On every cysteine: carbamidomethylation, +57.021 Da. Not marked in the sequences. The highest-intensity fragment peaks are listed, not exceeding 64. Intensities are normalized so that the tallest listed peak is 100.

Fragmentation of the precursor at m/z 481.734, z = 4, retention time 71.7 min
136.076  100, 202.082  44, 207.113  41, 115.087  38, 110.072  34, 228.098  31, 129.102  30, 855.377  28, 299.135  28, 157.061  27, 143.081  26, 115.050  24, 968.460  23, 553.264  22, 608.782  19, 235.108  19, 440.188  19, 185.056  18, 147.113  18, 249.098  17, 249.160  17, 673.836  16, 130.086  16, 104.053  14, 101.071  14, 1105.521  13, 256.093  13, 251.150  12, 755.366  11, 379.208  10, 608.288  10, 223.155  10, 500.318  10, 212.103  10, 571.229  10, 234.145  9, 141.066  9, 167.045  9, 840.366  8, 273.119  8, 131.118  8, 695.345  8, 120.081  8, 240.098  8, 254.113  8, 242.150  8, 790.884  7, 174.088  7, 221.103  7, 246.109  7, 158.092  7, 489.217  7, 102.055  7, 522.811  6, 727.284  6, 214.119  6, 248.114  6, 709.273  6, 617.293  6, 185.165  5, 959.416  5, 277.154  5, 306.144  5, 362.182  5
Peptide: SNAAAYLQHLCYRNDK
Estimated probability: 0.99
Not ruled out: none
Mods: only the fixed ones; Formula: C82H126N26O26S; Theoretical neutral mass: 1922.9057 Da; Matched intensity: 67%; Bonds covered: 11 of 15; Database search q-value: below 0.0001; Residues whose order the peaks leave open: S1-N2, Y12-D15
Marked peaks: Y immonium (136.076), b2 (202.082), int(AY-CO) (207.113), int(AA-CO) (115.087), H immonium (110.072), y1-H2O (129.102), y6 (855.377), int(AA) (143.081), y7 (968.460), y8^2 (553.264), y9-NH3^2 (608.782), int(AY) (235.108), b2-NH3 (185.056), y1 (147.113), int(YL-CO) (249.160), y10^2 (673.836), y1-NH3 (130.086), Q immonium (101.071), y8 (1105.521), b3-NH3 (256.093), int(HL) (251.150), y11^2 (755.366), int(LQH) (379.208), y9-H2O^2 (608.288), int(HL-CO) (223.155), b3 (273.119), y5 (695.345), int(LQ) (242.150), y12^2 (790.884), a2 (174.088), int(AAA) (214.119), y9^2 (617.293), int(YL) (277.154), int(AAY) (306.144)

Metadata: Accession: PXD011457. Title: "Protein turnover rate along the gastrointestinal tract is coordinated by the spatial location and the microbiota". The specimen is from Mus musculus. Experimental condition: fraction: SAX fraction pH 11. The peptides come from proteins digested with trypsin. Dissociation method: HCD.